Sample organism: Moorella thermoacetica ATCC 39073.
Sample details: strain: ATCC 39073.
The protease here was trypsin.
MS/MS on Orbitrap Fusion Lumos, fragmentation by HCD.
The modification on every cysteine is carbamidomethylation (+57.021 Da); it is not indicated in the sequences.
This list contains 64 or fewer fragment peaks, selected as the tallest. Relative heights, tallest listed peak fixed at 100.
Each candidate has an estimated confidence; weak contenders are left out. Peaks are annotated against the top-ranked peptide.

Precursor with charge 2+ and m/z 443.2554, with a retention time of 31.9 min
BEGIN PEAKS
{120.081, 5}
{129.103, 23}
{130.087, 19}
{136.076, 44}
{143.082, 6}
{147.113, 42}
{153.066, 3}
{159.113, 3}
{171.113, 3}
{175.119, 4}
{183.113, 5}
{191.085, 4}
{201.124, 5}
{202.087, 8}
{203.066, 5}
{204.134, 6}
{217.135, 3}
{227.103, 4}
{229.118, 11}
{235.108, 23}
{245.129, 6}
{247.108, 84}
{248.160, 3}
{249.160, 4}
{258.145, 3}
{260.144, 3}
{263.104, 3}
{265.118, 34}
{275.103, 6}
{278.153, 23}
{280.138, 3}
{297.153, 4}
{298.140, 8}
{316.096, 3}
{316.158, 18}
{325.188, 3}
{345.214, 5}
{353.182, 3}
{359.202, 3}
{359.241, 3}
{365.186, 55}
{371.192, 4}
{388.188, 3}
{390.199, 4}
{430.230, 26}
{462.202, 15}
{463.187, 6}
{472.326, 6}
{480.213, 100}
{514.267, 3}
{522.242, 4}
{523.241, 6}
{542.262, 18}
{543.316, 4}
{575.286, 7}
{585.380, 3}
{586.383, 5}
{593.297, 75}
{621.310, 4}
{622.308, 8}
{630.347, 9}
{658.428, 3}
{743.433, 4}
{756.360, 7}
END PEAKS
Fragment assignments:
129.103	y1-18
130.087	y1-17
143.082	b2
147.113	y1
204.134	y2
325.188	b4-18
430.230	y4
543.316	y5
630.347	y6
743.433	y7
Candidates, best first:
  AALSIPEGK	90%
Molecular formula: C39H68N10O13
Precursor mass error: -0.5 ppm
Backbone bonds with an ion: 6 of 8
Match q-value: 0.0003
Precursor neutral mass: 884.496 Da
Residues the ladder does not order: P6-E7